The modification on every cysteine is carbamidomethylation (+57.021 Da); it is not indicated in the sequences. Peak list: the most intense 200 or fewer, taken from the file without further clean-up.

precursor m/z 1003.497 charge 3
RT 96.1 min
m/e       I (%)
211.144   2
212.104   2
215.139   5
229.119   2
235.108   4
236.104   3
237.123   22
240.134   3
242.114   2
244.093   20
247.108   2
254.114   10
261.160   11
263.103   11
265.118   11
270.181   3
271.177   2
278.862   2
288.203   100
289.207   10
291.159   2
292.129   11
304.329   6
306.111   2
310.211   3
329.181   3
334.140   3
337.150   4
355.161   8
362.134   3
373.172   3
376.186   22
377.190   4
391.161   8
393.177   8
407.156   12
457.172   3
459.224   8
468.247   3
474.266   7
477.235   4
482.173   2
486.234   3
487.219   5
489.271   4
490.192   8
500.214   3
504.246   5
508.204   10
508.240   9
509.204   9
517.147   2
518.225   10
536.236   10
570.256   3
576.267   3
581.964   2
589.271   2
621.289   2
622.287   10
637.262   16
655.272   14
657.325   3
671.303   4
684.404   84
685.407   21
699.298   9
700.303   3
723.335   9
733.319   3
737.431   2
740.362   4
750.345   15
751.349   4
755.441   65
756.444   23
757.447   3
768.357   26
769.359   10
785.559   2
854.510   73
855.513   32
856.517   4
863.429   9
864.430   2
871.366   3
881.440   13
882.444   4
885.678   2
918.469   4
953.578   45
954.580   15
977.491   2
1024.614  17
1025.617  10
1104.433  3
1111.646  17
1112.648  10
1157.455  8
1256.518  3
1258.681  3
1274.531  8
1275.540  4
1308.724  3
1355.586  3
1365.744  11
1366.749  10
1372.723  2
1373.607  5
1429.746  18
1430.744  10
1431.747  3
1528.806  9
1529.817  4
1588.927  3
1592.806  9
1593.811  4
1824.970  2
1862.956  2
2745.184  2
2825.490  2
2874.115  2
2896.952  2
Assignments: 288.203 [y(2)], 474.266 [y(4)], 684.404 [y(6)], 755.441 [y(7)], 854.510 [y(8)], 953.578 [y(9)], 1024.614 [y(10)], 1111.646 [y(11)], 1258.681 [y(12)], 1372.723 [y(14)], 1429.746 [y(15)], 1592.806 [y(16)], 265.118 [b(2)], 393.177 [b(3)], 508.204 [b(4)], 655.272 [b(5)], 768.357 [b(6)], 881.440 [b(7)], 271.177 [y(2)-NH3], 737.431 [y(7)-H2O], 1308.724 [y(14)-CH4SO], 1365.744 [y(15)-CH4SO], 1528.806 [y(16)-CH4SO], 247.108 [b(2)-H2O], 490.192 [b(4)-H2O], 637.262 [b(5)-H2O], 750.345 [b(6)-H2O], 863.429 [b(7)-H2O], 237.123 [a(2)], 740.362 [a(6)], 211.144 [int IP], 229.119 [int DI], 235.108 [int DF-CO], 244.093 [int QD], 261.160 [int FL], 263.103 [int DF], 270.181 [int AVV], 292.129 [int YQ], 306.111 [int M[Oxidation]SA], 373.172 [int PSST], 376.186 [int DFL], 391.161 [int QDF], 407.156 [int YQD], 489.271 [int DFLI], 504.246 [int QDFL], 536.236 [int PSSTY], 699.298 [int PSSTYY], 289.207 [y(2) isotope], 377.190 [int DFL isotope], 685.407 [y(6) isotope], 700.303 [int PSSTYY isotope], 751.349 [b(6)-H2O isotope], 756.444 [y(7) isotope], 757.447 [y(7) 2nd isotope], 769.359 [b(6) isotope], 855.513 [y(8) isotope], 856.517 [y(8) 2nd isotope], 864.430 [b(7)-H2O isotope], 882.444 [b(7) isotope], 954.580 [y(9) isotope], 1025.617 [y(10) isotope], 1112.648 [y(11) isotope], 1366.749 [y(15)-CH4SO isotope], 1430.744 [y(15) isotope], 1431.747 [y(15) 2nd isotope], 1529.817 [y(16)-CH4SO isotope], 1593.811 [y(16) isotope]
ID: TYQDFLIPSSTYYGGGM[Oxidation]SAVVAPIADIR (almost certain)
Mods: oxidation on M17; Monoisotopic mass: 3007.4637 Da; Bond coverage: 18 of 27; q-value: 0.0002; Neutral mass: 3007.469 Da; Order not shown by the fragments: T1-Y2, P8-Y12, P23-I24, A25-D26, I27-R28

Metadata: Digestion was done with trypsin. Data acquired on Q Exactive.